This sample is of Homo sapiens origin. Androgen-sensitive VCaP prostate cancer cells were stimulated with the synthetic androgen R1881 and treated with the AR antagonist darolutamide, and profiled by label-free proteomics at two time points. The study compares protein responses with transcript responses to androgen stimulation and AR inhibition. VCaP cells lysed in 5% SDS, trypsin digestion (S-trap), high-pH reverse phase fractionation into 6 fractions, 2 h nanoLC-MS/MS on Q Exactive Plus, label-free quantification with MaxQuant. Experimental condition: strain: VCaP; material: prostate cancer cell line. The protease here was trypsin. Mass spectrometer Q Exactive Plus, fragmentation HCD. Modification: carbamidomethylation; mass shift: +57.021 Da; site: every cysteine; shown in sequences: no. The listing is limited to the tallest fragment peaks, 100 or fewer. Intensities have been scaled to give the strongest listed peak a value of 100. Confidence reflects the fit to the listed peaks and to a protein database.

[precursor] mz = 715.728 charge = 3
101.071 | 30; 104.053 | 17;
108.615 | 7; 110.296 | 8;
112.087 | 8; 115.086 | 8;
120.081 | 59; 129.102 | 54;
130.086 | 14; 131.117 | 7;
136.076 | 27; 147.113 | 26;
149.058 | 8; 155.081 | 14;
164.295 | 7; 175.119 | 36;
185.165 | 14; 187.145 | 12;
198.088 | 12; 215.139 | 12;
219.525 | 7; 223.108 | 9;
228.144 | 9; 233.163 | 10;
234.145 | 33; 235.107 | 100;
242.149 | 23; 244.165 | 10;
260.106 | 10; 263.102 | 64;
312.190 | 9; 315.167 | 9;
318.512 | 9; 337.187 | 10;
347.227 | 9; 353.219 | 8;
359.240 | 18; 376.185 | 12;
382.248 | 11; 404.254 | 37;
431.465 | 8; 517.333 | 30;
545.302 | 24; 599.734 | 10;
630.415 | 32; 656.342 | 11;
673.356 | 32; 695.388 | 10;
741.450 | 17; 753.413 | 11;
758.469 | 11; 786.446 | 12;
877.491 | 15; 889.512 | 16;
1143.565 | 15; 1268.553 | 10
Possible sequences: {"DFLQGPVKEELMQLLGLSK": "very strong"}
Mods: none
Elemental formula: C97H161N23O29S
Share of listed intensity explained: 59%
Organism: Homo sapiens
Precursor neutral mass: 2144.162 Da
Order not shown by the fragments: D1-F2, Q4-E10
Explained peaks:
235.107,a2
263.102,b2
120.081,Imm-F
129.102,y1-H2O
404.254,y4
234.145,y2
630.415,y6
517.333,y5
101.071,Imm-Q
147.113,y1
242.149,internal LQ
104.053,Imm-M
741.450,y7-NH3
889.512,y8
1143.565,b10
130.086,y1-NH3
155.081,internal GP
376.185,b3
758.469,y7
260.106,internal MQ
347.227,y3